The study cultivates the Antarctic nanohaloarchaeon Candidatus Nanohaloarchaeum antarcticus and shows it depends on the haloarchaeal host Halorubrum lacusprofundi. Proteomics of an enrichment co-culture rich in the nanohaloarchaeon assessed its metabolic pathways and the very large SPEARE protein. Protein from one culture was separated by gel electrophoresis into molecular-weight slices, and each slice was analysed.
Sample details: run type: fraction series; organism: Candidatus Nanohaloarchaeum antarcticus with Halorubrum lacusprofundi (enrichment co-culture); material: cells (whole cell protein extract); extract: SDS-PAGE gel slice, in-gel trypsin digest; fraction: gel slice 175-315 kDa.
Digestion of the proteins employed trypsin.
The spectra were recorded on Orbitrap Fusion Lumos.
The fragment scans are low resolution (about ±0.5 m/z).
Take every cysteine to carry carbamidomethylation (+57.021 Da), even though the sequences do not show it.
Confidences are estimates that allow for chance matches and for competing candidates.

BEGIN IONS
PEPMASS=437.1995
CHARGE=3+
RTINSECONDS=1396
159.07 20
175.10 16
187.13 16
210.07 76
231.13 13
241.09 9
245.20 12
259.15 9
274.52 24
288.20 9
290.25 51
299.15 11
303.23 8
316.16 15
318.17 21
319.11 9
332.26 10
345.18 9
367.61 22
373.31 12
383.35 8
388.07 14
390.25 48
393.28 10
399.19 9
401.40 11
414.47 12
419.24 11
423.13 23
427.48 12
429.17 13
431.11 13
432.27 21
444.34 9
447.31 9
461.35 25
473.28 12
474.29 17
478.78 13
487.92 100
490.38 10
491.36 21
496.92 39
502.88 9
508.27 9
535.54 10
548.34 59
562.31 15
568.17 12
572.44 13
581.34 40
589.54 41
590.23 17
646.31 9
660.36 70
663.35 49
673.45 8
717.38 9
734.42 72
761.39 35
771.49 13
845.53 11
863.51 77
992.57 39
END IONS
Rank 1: MWEEADSASKR
Probability: 99%
Competing matches: nothing close
Molecular formula: C54H84N16O20S
Precursor error: -0.1 ppm
Bond coverage: 10 of 10
Measured neutral mass: 1308.577 Da
Residues whose order the peaks leave open: none
Annotation: 863.51 is y8, 734.42 is y7, 548.34 is y5, 290.25 is a2, 663.35 is y6, 390.25 is y3, 589.54 is y10^2, 992.57 is y9, 496.92 is y9^2, 461.35 is y4, 432.27 is y8^2, 318.17 is b2, 159.07 is imm. W, 175.10 is y1, 429.17 is b3-18, 419.24 is a3, 332.26 is y6^2, 717.38 is y7-17, 646.31 is y6-17, 444.34 is y4-17, 447.31 is b3, 303.23 is y2